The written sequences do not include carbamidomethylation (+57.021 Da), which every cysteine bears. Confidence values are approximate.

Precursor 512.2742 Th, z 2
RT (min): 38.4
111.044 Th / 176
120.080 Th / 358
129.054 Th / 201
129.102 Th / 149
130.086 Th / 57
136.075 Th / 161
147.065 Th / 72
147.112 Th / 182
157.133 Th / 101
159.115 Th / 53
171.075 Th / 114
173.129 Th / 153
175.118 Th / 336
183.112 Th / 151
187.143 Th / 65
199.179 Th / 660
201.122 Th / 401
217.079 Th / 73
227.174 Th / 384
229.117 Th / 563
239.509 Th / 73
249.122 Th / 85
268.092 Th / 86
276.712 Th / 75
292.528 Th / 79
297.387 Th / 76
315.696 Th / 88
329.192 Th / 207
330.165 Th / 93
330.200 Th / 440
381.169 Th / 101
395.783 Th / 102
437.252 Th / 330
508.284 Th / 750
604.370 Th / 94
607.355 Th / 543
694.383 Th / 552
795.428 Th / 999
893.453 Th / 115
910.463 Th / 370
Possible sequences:
  LDTSVAYVR (confidence 99%)
Modified residues: none
Monoisotopic mass: 1022.5397 Da
Precursor error: -5.7 ppm
Peak labels: y1 = 175.118, y3 = 437.252, y4 = 508.284, y5 = 607.355, y6 = 694.383, y7 = 795.428, y8 = 910.463, b2 = 229.117, b3 = 330.165, a2 = 201.122, int DT = 217.079, imm(Y) = 136.075

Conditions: The sample analysed here came from Homo sapiens. Ions fragmented via HCD.